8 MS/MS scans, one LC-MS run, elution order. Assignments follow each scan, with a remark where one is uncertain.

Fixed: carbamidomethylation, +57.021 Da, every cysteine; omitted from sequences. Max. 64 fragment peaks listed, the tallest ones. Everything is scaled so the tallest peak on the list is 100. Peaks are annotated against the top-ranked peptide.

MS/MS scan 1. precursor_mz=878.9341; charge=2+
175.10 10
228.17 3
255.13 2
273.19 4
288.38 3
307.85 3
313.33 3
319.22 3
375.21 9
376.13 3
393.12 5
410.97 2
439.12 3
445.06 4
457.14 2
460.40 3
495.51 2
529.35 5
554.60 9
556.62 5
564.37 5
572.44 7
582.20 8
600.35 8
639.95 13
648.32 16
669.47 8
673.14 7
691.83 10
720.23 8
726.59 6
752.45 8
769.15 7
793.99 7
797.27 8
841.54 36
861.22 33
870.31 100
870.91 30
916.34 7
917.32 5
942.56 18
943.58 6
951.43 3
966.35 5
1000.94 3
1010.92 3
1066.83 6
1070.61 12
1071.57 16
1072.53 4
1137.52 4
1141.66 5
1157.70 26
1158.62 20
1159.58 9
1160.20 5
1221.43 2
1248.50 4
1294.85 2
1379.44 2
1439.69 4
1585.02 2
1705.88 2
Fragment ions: 870.31 = precursor-H2O++; 841.54 = y7; 870.91 = precursor-NH3++; 1157.70 = y10; 1158.62 = y10 isotope; 942.56 = y8; 648.32 = y11++; 1070.61 = y9; 691.83 = b12++ or y12++; 175.10 = y1; 375.21 = y3; 600.35 = b5; 797.27 = b7-H2O; 582.20 = b5-H2O; 916.34 = b8; 943.58 = y8 isotope; 1141.66 = b10; 917.32 = b8 isotope; 445.06 = b4-H2O; 288.38 = y2; 376.13 = b3; 319.22 = b2; 1294.85 = y11
First choice: (ac)-EFGSHSQTPQIQSIR
Posterior probability: 0.85
Also possible: another sequence or form (confidence 0.15)
Matched intensity: 60%
Protein: Beta-crystallin A4 (cryba4, Q52JI7)
Position in protein: 178-192
Observed mass: 1755.854 Da
Order not fixed by the main ion series: E1-F2, P9-Q10, I11-Q12

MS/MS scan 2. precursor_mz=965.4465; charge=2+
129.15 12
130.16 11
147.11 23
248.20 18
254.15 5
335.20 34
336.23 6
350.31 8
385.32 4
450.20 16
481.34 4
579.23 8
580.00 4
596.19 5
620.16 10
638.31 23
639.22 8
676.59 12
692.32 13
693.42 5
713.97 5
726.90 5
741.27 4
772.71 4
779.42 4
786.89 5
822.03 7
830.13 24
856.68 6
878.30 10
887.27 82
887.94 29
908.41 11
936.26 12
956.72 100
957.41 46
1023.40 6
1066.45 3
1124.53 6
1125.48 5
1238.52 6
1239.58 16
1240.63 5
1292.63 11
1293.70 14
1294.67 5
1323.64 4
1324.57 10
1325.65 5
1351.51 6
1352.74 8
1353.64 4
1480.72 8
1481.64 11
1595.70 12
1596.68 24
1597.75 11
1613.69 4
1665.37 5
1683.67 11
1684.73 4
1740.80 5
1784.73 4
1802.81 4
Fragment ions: 956.72 = precursor-H2O++; 887.27 = y15++; 957.41 = precursor-NH3++; 335.20 = y3; 830.13 = y14++; 147.11 = y1; 638.31 = b5; 248.20 = y2; 450.20 = y4; 692.32 = y6; 676.59 = b11++; 1595.70 = b13; 129.15 = y1-H2O; 1292.63 = y11; 639.22 = b5 isotope; 1480.72 = b12; 579.23 = y5; 1124.53 = b9; 1238.52 = b10; 1351.51 = b11; 1125.48 = b9 isotope; 693.42 = y6 isotope; 254.15 = b2-H2O; 1323.64 = a11; 1066.45 = y9
First choice: (ac)-DNPLRPEEMNLEDSTK
Posterior probability: 0.75
Also possible: another sequence or form (confidence 0.25)
Observed mass: 1928.878 Da

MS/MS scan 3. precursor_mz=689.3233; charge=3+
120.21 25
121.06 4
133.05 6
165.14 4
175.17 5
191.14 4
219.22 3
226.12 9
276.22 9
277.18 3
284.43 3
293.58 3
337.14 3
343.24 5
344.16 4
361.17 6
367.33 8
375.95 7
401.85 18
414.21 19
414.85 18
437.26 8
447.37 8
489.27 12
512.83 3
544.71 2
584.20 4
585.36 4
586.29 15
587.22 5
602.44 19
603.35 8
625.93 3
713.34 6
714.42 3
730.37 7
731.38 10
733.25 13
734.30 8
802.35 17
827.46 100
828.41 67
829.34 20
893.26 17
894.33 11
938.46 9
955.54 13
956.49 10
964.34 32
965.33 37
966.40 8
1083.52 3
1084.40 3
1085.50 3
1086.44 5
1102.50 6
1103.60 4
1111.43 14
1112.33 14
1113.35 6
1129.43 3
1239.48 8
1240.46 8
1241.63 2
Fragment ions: -
First choice: unidentified
Observed mass: 2064.948 Da

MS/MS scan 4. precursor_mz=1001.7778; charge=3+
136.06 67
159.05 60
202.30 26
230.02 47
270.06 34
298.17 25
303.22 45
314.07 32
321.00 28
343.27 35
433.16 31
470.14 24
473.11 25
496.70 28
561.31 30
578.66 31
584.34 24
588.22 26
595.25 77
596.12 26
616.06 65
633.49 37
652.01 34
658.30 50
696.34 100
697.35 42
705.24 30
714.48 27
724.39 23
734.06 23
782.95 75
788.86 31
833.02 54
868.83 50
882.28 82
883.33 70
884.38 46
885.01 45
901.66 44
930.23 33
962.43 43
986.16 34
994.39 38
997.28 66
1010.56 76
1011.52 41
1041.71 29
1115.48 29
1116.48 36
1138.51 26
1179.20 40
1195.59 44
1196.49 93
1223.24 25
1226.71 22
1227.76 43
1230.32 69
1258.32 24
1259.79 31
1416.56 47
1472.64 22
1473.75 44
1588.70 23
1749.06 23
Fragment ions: 696.34 = y5; 882.28 = y6; 595.25 = y4; 1010.56 = y7; 136.06 = immonium Y; 997.28 = b17++; 616.06 = b10++; 159.05 = immonium W; 303.22 = y2; 1195.59 = y9; 697.35 = y5 isotope; 1011.52 = y7 isotope; 1115.48 = b9; 1138.51 = y8; 596.12 = y4 isotope; 298.17 = y4++; 1472.64 = b12
First choice: LDWDDRTVNDLEDGYGQQWTYEQR at M+1
Posterior probability: 0.90
Also possible: nothing close
Matched intensity: 34%
Protein: Sodium/potassium-transporting ATPase subunit alpha (atp1a2a, Q9DGL5)
Position in protein: 882-905
Observed mass: 3002.312 Da (M+1 peak)
Order not fixed by the main ion series: L1-N9, L11-E12, D13-Y15, Y21-E22, Q23-R24

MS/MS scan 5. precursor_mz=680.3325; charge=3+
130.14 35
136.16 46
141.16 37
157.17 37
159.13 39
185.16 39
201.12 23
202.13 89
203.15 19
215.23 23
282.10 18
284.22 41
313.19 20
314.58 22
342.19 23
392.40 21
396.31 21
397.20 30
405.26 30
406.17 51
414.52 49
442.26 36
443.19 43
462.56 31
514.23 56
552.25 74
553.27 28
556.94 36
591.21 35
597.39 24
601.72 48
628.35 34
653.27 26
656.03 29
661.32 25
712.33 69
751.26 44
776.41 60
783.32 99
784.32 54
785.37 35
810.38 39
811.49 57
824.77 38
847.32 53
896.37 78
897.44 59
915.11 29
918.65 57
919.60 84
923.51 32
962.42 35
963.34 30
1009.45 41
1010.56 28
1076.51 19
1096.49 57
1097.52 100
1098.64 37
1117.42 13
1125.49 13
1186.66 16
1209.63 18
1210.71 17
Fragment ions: 783.32 = y7; 202.13 = b2; 896.37 = y8; 552.25 = y5; 712.33 = y6; 1096.49 = y10; 784.32 = y7 isotope; 284.22 = y2; 1009.45 = y9; 159.13 = immonium W; 556.94 = y15+++; 628.35 = b12++; 553.27 = y5 isotope; 1010.56 = y9 isotope; 342.19 = a4; 392.40 = y7++; 282.10 = b3-NH3; 1209.63 = y11; 1210.71 = y11 isotope; 1125.49 = b11-NH3
First choice: SNPAGTDWISIIACPNGHK at M+1
Posterior probability: 0.98
Also possible: nothing close
Matched intensity: 34%
Protein: Fish-egg lectin-like isoform X1 (si:ch211-251f6.7, A0AC58GIX1)
Position in protein: 220-238
Observed mass: 2037.976 Da (M+1 peak)
Order not fixed by the main ion series: S1-N2, P3-A4, G5-W8, P15-G17, H18-K19

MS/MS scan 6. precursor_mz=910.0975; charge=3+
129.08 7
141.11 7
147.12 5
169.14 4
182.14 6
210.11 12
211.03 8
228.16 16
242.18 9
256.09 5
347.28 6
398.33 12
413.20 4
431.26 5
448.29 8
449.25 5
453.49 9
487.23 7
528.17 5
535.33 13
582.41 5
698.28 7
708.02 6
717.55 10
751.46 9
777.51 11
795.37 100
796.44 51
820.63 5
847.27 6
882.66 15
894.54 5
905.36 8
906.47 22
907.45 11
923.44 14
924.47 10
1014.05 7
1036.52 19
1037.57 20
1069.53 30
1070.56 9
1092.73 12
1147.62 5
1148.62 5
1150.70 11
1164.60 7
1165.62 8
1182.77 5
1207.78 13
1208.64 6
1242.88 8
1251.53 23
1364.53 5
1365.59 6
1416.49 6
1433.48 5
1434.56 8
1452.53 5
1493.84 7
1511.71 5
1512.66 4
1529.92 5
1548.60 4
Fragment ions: 795.37 = y7; 796.44 = y7 isotope; 1251.53 = y22++; 906.47 = y8-NH3; 1036.52 = y9; 228.16 = b2; 882.66 = y15++; 923.44 = y8; 535.33 = y5; 1207.78 = y21++; 398.33 = y7++; 210.11 = b2-H2O; 1092.73 = y19++; 907.45 = y8-NH3 isotope; 924.47 = y8 isotope; 717.55 = b13-H2O++ or b13-NH3++; 242.18 = y2-H2O; 905.36 = y8-H2O; 448.29 = y4; 1493.84 = y13-H2O; 1164.60 = y10; 129.08 = y1-H2O; 698.28 = y6; 347.28 = y3; 147.12 = y1; 1147.62 = y10-NH3; 1433.48 = b13-H2O; 1364.53 = b12; 528.17 = b5-NH3; 1511.71 = y13; 894.54 = b16-H2O++; 431.26 = y4-NH3; 1512.66 = y13 isotope
First choice: (ac)-ANSDDGTYVHDFSLQLQPYSTSLK
Posterior probability: 0.65
Also possible: another sequence or form (confidence 0.35)
Observed mass: 2727.271 Da

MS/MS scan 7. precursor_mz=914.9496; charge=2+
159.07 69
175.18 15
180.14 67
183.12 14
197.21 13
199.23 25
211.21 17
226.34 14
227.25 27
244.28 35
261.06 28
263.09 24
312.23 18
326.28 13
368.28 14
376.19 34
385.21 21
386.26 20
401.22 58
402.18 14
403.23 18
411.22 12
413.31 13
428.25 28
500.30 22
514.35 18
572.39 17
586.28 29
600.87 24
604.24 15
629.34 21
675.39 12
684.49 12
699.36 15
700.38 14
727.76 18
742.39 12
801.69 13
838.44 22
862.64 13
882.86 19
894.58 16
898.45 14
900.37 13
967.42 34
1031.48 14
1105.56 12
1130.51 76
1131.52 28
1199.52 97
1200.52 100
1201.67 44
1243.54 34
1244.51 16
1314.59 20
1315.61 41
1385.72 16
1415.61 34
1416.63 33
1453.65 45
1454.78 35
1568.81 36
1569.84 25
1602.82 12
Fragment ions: 1199.52 = y10; 159.07 = immonium W; 401.22 = y3; 1415.61 = y12; 1416.63 = y12 isotope; 227.25 = b2; 199.23 = a2; 500.30 = y4; 629.34 = y5 or b5; 385.21 = a3; 1314.59 = y11; 514.35 = b4; 175.18 = y1; 1031.48 = y8; 402.18 = y3 isotope; 413.31 = b3; 742.39 = y6
First choice: LLWTDPACEIEVPER at M+1
Posterior probability: 0.99
Also possible: nothing close
Matched intensity: 30%
Protein: Polyamine deacetylase HDAC10 (hdac10, F1QCV2)
Position in protein: 18-32
Observed mass: 1827.885 Da (M+1 peak)
Order not fixed by the main ion series: P6-A7, C8-E9, I10-E11, P13-E14

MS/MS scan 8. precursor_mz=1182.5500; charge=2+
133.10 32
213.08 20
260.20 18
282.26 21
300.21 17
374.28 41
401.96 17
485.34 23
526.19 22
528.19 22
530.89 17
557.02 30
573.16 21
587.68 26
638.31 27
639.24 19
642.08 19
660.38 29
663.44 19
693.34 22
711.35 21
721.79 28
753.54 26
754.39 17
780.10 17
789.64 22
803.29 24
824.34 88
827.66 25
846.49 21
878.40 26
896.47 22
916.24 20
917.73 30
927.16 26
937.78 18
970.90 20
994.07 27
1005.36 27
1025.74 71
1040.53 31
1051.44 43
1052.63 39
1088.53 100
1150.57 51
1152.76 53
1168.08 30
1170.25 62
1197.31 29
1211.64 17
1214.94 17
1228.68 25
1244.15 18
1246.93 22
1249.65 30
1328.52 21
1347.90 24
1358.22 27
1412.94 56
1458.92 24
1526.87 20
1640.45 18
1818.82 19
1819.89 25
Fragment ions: 824.34 = y7; 1412.94 = y12; 1150.57 = y10; 1051.44 = y9; 374.28 = y3; 1249.65 = y11; 660.38 = b6; 638.31 = y5; 753.54 = y6; 803.29 = b7-NH3; 528.19 = b5-H2O; 213.08 = b2-H2O; 642.08 = b6-H2O; 260.20 = y2; 300.21 = b3-H2O
First choice: ETSVENCMYVVNIADTYNLK at M+1
Posterior probability: 0.99
Also possible: nothing close
Matched intensity: 28%
Protein: Kelch-like protein 31 (klhl31, Q6Q7X9)
Position in protein: 167-186
Observed mass: 2363.085 Da (M+1 peak)
Order not fixed by the main ion series: E1-N6, C7-M8, N12-I13, T16-Y17, L19-K20

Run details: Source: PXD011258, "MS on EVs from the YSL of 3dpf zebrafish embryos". Sample source (organism): Danio rerio. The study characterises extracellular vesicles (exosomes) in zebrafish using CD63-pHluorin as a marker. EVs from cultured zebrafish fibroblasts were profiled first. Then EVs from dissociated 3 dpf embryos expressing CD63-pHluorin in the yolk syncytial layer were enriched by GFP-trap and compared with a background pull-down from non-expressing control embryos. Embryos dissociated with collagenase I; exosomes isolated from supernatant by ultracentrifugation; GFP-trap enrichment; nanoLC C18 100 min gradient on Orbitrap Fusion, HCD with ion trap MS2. The sample: material: extracellular vesicles. Digested with trypsin. Instrument: LTQ Orbitrap; fragmentation: HCD. Fragment masses are of low resolution, good to about 0.5 m/z.